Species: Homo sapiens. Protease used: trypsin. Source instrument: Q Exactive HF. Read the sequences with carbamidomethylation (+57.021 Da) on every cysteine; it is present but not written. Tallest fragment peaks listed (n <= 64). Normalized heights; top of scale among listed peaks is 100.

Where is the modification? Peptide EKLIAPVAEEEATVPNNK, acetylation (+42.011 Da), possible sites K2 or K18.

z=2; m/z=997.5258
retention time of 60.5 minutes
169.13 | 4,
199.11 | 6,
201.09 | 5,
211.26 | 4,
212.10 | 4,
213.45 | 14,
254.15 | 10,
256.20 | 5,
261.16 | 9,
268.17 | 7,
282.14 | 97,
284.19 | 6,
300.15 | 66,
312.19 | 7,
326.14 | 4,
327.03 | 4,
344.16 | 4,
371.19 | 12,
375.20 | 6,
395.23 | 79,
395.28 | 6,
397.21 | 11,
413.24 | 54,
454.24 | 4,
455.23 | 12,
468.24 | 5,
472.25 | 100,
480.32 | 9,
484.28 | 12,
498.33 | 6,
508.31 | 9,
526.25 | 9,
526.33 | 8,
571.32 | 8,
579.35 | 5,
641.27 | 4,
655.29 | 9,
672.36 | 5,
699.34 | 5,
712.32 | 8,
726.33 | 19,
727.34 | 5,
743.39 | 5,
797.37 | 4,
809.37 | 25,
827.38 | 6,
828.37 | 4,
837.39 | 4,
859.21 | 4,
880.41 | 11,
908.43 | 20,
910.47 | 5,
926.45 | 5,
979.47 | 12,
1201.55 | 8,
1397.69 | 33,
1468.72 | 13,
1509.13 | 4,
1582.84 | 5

Result: site K2, EK[Acetyl]LIAPVAEEEATVPNNK. The modification must be on K2, not on K18, to fit b2 at 300.15, b3 at 413.24 and y4 at 472.25.

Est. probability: 95%
Identified fragments:
m/z 472.25: y4
m/z 282.14: b2-18
m/z 395.23: b3-18
m/z 300.15: b2
m/z 413.24: b3
m/z 1397.69: y13
m/z 1468.72: y14
m/z 455.23: y4-17
m/z 397.21: int(PVAE)
m/z 261.16: y2
m/z 508.31: b4-18
m/z 655.29: int(PVAEEE)
m/z 526.25: int(PVAEE)
m/z 571.32: y5
m/z 1201.55: y11
m/z 526.33: b4
m/z 268.17: int(APV)
m/z 284.19: int(K[Acetyl]L)
m/z 375.20: y3
m/z 743.39: y7
m/z 579.35: b5-18
m/z 672.36: y6
m/z 256.20: int(K[Acetyl]L-28)
m/z 201.09: int(AE)
m/z 699.34: y13^2+
m/z 212.10: int(PN)
m/z 454.24: y4-18
m/z 326.14: int(PNN)